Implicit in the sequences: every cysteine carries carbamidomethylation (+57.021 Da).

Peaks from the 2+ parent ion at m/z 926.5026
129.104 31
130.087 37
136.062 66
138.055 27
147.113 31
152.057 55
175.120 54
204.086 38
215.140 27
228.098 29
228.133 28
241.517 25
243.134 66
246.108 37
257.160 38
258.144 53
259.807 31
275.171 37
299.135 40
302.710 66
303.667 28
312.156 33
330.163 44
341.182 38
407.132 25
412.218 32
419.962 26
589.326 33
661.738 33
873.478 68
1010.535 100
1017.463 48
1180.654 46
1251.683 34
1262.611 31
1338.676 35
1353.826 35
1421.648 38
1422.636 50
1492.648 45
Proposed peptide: LESLASAAVHGGAVSQVQK 99%
PTMs: none
Chemical formula: C79H134N24O27
Theoretical neutral mass: 1850.9850 Da
Explained intensity: 43%
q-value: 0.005
Source protein: Sec1 family domain-containing protein 1 (sly-1, Q20364)
Taxon: Caenorhabditis elegans
Fragment ions: 129.104 y1-H2O, 130.087 y1-NH3, 147.113 y1, 215.140 a2, 228.133 int. GAV, 243.134 b2, 257.160 y2-H2O, 258.144 y2-NH3, 275.171 y2, 312.156 b3-H2O, 330.163 b3, 589.326 y5, 873.478 y9, 1010.535 y10, 1180.654 y12, 1251.683 y13

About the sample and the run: The study covers Caenorhabditis elegans and Homo sapiens. For digestion, trypsin was used. The instrument in this experiment was Q Exactive HF; ions were fragmented by HCD.